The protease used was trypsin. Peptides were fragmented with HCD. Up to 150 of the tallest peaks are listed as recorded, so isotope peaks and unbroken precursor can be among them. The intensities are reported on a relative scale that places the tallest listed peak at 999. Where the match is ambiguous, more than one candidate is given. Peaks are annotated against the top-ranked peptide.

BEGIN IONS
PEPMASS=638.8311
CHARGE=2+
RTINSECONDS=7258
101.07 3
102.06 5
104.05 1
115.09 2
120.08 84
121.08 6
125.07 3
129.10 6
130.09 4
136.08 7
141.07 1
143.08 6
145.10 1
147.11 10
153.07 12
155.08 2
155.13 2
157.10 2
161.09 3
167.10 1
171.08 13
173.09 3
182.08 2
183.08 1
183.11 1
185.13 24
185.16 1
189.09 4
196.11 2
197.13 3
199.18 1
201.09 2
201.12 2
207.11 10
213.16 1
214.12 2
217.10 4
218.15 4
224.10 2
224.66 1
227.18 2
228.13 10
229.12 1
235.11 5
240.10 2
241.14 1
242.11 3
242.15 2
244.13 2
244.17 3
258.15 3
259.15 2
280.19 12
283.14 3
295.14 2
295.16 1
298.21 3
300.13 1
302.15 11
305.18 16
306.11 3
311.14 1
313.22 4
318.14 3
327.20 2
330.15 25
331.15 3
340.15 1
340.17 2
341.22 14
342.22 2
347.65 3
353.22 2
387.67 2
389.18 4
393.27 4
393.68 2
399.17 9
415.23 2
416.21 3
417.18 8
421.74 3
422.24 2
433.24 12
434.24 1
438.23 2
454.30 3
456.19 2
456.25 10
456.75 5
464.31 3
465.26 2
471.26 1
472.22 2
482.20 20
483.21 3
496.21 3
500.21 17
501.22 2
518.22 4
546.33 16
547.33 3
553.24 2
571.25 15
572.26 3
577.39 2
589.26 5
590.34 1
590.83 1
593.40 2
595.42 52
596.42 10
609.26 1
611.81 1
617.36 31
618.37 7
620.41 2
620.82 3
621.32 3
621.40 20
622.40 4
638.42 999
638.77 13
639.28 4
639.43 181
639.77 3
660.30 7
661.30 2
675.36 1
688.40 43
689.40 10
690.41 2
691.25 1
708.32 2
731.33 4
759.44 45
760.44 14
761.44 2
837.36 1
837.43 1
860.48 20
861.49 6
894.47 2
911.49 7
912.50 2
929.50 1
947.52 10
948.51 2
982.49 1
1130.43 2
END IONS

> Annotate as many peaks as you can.
immonium Q at 101.07; int(AA-CO) at 115.09; immonium F at 120.08; immonium F iso1 at 121.08; y1-H2O at 129.10; y1-NH3 at 130.09; int(AA) at 143.08; int(TA-CO) at 145.10; y1 at 147.11; a2 at 155.08; int(ST-CO) at 161.09; int(ST-H2O) at 171.08; int(TA) at 173.09; b2 at 183.08; int(AL) at 185.13; int(ST) at 189.09; y2-NH3 at 201.12; int(FS-CO) at 207.11; int(AAA) at 214.12; int(FS-H2O) at 217.10; y2 at 218.15; int(FS) at 235.11; int(LQ) at 242.15; int(TAA) at 244.13; a3 at 302.15; y3 at 305.18; int(AAAL) at 327.20; b3 at 330.15; b3 iso1 at 331.15; a4 at 389.18; b4-H2O at 399.17; y4-H2O at 415.23; y4-NH3 at 416.21; b4 at 417.18; y9-H2O++ at 421.74; y9-H2O++ iso1 at 422.24; y4 at 433.24; y4 iso1 at 434.24; y10-H2O++ at 465.26; b5-H2O at 500.21; b5-H2O iso1 at 501.22; b5 at 518.22; y5 at 546.33; y5 iso1 at 547.33; b6-H2O at 571.25; b6-H2O iso1 at 572.26; b6 at 589.26; y6 at 617.36; y6 iso1 at 618.37; b7 at 660.30; b7 iso1 at 661.30; y7 at 688.40; y7 iso1 at 689.40; y7 iso2 at 690.41; b8 at 731.33; y8 at 759.44; y8 iso1 at 760.44; y8 iso2 at 761.44; y9 at 860.48; y9 iso1 at 861.49; y10-H2O at 929.50; y10 at 947.52; y10 iso1 at 948.51

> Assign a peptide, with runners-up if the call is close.
(pyro)-QAFSTAAALQSAK
Assignment confidence: confident, 99%
Runners-up: none in contention

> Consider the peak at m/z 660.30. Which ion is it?
The peak at m/z 660.30 belongs to b7, i.e. the first 7 residues (QAFSTAA), charge 1+.